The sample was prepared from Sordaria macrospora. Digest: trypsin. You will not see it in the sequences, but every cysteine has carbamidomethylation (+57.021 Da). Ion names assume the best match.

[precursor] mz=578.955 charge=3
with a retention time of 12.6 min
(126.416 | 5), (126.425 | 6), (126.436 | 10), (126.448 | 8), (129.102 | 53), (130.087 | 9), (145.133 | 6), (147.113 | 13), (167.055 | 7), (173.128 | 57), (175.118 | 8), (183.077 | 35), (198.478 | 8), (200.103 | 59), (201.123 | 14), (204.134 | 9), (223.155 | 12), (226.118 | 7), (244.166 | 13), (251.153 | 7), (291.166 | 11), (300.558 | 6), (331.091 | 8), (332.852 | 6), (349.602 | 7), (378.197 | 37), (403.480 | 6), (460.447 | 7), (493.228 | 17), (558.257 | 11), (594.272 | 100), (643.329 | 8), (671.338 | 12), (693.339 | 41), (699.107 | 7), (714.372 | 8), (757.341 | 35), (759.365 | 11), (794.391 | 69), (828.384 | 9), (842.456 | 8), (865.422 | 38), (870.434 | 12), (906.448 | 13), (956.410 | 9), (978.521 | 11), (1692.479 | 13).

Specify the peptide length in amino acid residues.
Peptide length = 17 residues.

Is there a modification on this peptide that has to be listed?
Nope.

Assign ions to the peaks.
* 147.113 = y1 +K
* 204.134 = y2 +G
* 291.166 = y3 +S
* 378.197 = y4 +S
* 493.228 = y5 +D
* 594.272 = y6 +T
* 693.339 = y7 +V
* 794.391 = y8 +T
* 865.422 = y9 +A
* 978.521 = y10 +I
* 200.103 = b2 +AQ
* 757.341 = b7
* 870.434 = b8 +I
* 129.102 = y1-H2O
* 130.087 = y1-NH3
* 759.365 = y15-H2O++
* 183.077 = b2-NH3
* 173.128 = internal TV-CO
* 201.123 = internal TV

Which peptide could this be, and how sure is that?
#1 AQAENKDIATVTDSSGK - very strong

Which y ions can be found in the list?
y1, y2, y3, y4, y5, y6, y7, y8, y9 and y10.

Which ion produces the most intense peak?
The ion y6 gives the peak at m/z 594.272; it corresponds to the last 6 residues (TDSSGK), charge 1+.